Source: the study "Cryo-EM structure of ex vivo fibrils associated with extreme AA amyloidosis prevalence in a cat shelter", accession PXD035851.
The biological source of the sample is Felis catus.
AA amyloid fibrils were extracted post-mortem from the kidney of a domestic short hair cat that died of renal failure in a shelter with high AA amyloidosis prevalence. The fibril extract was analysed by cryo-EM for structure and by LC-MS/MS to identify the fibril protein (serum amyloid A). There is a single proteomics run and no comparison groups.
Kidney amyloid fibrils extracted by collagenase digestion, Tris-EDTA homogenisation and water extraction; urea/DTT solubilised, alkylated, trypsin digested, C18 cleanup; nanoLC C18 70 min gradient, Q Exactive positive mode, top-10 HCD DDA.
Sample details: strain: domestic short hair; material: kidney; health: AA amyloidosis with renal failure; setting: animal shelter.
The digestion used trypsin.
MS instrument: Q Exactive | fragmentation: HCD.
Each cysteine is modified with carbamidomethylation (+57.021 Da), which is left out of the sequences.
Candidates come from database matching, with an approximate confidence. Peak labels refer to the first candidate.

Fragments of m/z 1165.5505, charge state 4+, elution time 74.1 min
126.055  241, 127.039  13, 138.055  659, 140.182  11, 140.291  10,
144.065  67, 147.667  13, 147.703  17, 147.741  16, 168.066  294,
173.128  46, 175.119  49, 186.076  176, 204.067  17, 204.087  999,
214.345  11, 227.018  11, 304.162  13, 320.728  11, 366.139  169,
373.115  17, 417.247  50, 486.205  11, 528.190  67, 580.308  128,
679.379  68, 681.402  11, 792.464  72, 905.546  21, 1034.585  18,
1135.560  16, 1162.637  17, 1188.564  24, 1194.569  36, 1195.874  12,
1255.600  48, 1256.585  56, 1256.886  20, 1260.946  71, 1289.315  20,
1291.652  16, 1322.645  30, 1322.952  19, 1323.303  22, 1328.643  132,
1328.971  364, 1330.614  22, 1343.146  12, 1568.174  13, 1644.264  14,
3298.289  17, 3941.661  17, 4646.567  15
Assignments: 175.12 (y1 +R), 304.16 (y2 +E), 417.25 (y3 +L), 580.31 (y4 +Y), 679.38 (y5 +V), 792.46 (y6 +L), 905.55 (y7 +I), 1034.59 (y8 +E), 1162.64 (y9 +Q), 173.13 (a2), 138.06 (HexNAc fragment), 144.07 (HexNAc fragment), 168.07 (HexNAc-2H2O), 186.08 (HexNAc-H2O), 204.09 (HexNAc), 366.14 (HexHexNAc), 528.19 (Hex2HexNAc), 1260.95 (Y0^3), 1328.64 (Y1^3), 373.12 (internal PCD), 486.21 (internal LPCD), 1328.97 (Y1^3 M+1)
Likeliest peptide: SLPCDICKDVITAAGDMLKDNATEQEILVYLER, glycosylated (about 876 Da of glycan, composition uncertain), taking the precursor as the M+2 isotope peak
Confidence: 0.90
Neutral mass: 4658.173 Da